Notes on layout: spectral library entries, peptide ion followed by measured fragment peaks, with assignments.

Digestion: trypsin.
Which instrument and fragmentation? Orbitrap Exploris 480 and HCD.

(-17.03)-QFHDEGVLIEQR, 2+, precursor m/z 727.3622
102.056 20 "imm. E"
110.072 44 "imm. H"
116.131 10
120.082 30 "imm. F"
129.103 100 "GV-CO internal"
130.087 14
136.077 20
143.119 14
147.114 16
157.098 12 "GV internal"
175.120 19 "y1"
187.145 14
201.124 11
303.178 16 "y2"
368.172 13 "a3"
396.171 22 "b3"
432.223 22 "y3"
490.271 14
511.201 28 "b4"
598.313 34 "y10++"
601.387 12
626.295 53
640.234 24 "b5"
658.390 36 "y5"
694.821 12
697.259 18 "b6"
709.327 21
718.368 20 "precursor-H2O++"
768.338 16
770.100 14
814.480 34 "y7"
819.400 11
842.430 22
909.405 17 "b8"
943.527 22 "y8"
1058.554 39 "y9"
1415.678 27
Match probability: 0.99

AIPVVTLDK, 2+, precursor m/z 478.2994
110.072 5
120.082 9
129.103 15 "y1-H2O"
130.087 5 "y1-NH3"
136.076 37
147.114 11 "y1"
157.134 61 "a2"
157.150 5
169.134 35 "PV-CO internal"
175.121 4
185.130 17 "b2"
197.129 28 "PV internal"
200.638 8
249.161 25
262.141 6 "y2"
277.156 4
296.199 8 "PVV internal"
303.217 5
375.226 4 "y3"
386.236 100 "y7++"
392.186 5
400.268 6
421.234 8
421.736 9
429.235 4 "VTLD internal"
450.288 5
475.242 6
476.278 17 "y4"
510.760 11
543.328 11
544.322 4
550.302 9
563.370 15
575.342 62 "y5"
625.359 11 "PVVTLD internal"
674.411 30 "y6"
678.397 51
680.411 4
771.462 53 "y7"
841.460 20
Match probability: 0.99

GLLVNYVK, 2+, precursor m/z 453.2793
104.053 5
120.081 2
129.103 6 "y1-H2O"
130.087 4 "y1-NH3"
136.077 3 "imm. Y"
143.119 100 "a2"
147.114 10 "y1"
171.114 28 "b2"
175.091 7
175.120 2
185.166 14 "LV-CO internal"
199.181 3
201.124 2
203.086 5
213.161 6 "LV internal"
214.120 7 "VN internal"
239.177 2
246.183 10 "y2"
250.119 5 "NY-CO internal"
278.115 8 "NY internal"
284.198 8 "b3"
327.205 12 "LVN internal"
332.161 2
368.225 3 "y6++"
377.186 27 "VNY internal"
409.247 10 "y3"
462.274 8
476.251 3 "VNYV internal"
490.270 12 "LVNY internal"
492.222 2
506.265 4 "y4-NH3"
523.290 37 "y4"
589.340 2
591.290 7
622.359 56 "y5"
676.395 3
704.376 9
718.411 2 "y6-NH3"
735.444 73 "y6"
775.412 6
Match probability: 0.99

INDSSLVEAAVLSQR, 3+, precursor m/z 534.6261
102.056 28 "imm. E"
136.077 4
143.119 6
175.120 12 "y1"
185.166 6 "LV-CO internal"
201.088 4 "EA internal"
201.125 4 "SL internal"
213.161 6 "LV internal"
228.136 6 "b2"
229.120 6 "VE internal"
303.180 8 "y2"
353.186 5
373.186 5 "y3-NH3"
386.133 4
390.212 67 "y3"
403.183 4 "DSSL internal"
429.716 13
465.235 12
482.192 5
486.272 4 "y4-NH3"
499.214 14 "b5-H2O"
500.209 4
503.297 100 "y4"
517.231 8 "b5"
602.366 71 "y5"
612.306 9 "b6-H2O"
613.293 5 "b6-NH3"
616.300 5
630.313 17 "b6"
673.404 55 "y6"
712.363 6 "b7-NH3"
729.383 12 "b7"
744.441 39 "y7"
745.458 12
855.467 5 "y8-H2O"
858.427 15 "b8"
873.485 32 "y8"
929.461 7 "b9"
972.559 8 "y9"
1000.505 5 "b10"
Match probability: 0.99